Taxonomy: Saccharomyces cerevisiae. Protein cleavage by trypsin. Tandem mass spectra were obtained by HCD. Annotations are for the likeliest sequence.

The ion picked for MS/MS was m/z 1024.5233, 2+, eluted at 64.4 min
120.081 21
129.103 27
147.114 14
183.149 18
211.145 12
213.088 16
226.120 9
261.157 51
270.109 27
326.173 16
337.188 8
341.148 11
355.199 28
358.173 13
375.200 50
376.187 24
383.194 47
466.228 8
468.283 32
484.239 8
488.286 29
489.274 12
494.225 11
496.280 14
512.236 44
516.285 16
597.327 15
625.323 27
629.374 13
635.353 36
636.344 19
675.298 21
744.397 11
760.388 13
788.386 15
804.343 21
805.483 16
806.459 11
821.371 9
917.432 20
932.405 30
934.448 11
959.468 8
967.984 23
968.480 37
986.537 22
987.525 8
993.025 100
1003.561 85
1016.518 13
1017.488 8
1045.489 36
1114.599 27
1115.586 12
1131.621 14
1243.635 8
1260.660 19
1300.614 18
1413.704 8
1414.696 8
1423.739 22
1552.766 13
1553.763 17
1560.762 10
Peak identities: y1 +K = 147.11 | y2 +N = 261.16 | y3 +N = 375.20 | y4 +I = 488.29 | y5 +F = 635.35 | y9 = 1003.56 | y10 +Q = 1131.62 | y11 +E = 1260.66 | y12 +Y = 1423.74 | y13 +E = 1552.77 | y17++ = 967.98 | b2 +LP = 211.15 | b3 +N[+0.9840] = 326.17 | b4 +G = 383.19 | b5 +L = 496.28 | b6 +E = 625.32 | b7 +Y = 788.39 | b8 +E = 917.43 | b9 +Q = 1045.49 | b12 +PTG = 1300.61 | b13 +L = 1413.70 | b14 +F = 1560.76 | y1-H2O = 129.10 | y3-NH3 = 358.17 | y9-NH3 = 986.54 | y10-NH3 = 1114.60 | y11-NH3 = 1243.64 | y17-NH3++ = 959.47 | a2 = 183.15 | a4 = 355.20 | a5 = 468.28 | a6 = 597.33 | a7 = 760.39 | a9 = 1017.49 | PN[+0.9840] internal = 213.09 | QP internal = 226.12 | PN[+0.9840]G internal = 270.11 | PN[+0.9840]GLE internal = 512.24 | PTGLF internal = 516.29 | PTGLFI internal = 629.37 | PN[+0.9840]GLEY internal = 675.30 | immonium F = 120.08 | y17++ isotope = 968.48 | b13 isotope = 1414.70 | y13 isotope = 1553.76
Best hit: LPN[+0.9840]GLEYEQPTGLFINNK
How sure: 99%
Modified residues: deamidation on N3; Elemental formula: C93H142N22O30; Intensity explained: 75%; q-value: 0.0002; Protein: Potassium-activated aldehyde dehydrogenase, mitochondrial (ALD4, P46367); Protein positions: 35-52; Species: Saccharomyces cerevisiae; Order taken from the database: P10-G12